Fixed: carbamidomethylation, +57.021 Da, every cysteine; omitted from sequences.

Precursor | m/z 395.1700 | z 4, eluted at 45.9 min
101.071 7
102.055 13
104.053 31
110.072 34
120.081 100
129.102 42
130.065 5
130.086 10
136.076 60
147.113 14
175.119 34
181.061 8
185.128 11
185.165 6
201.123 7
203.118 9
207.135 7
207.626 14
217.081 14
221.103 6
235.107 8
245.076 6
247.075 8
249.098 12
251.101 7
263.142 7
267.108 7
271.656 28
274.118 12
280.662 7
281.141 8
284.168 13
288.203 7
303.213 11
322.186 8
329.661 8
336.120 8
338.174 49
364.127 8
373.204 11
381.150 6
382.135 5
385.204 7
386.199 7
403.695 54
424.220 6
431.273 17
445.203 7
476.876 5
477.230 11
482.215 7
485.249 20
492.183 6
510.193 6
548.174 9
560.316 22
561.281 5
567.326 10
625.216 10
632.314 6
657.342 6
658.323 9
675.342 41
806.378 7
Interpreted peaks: 175.12 y1, 303.21 y2, 431.27 y3, 560.32 y4, 280.66 y4++, 675.34 y5, 338.17 y5++, 806.38 y6, 403.70 y6++, 477.23 y7++, 445.20 y10+++, 245.08 b2, 382.14 b3, 510.19 b4, 625.22 b5, 207.63 y3-NH3++, 271.66 y4-H2O++, 658.32 y5-NH3, 329.66 y5-NH3++, 364.13 b3-H2O, 492.18 b4-H2O, 217.08 a2, 247.08 int MD, 249.10 int EH-H2O, 267.11 int EH, 381.15 int HQD, 101.07 Imm-Q, 102.06 Imm-E, 104.05 Imm-M, 110.07 Imm-H, 120.08 Imm-F
Assignment: DEHQDFMDEQKR
ID confidence: 0.99
Mods: none | Elemental formula: C64H96N20O25S | Protein: Small ribosomal subunit protein mS33 (MRPS33, Q9Y291) | Taxon: Homo sapiens | Observed mass: 1576.651 Da | Order taken from the database: D1-E2

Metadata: Source species: Homo sapiens. The sample: material: prostate tissue, formalin-fixed paraffin-embedded; method: Super-SILAC spike-in standard, SAX fractionation, Q Exactive; extract: whole cell protein extract, FASP digest. The digest was prepared with trypsin. Fragmentation method: HCD.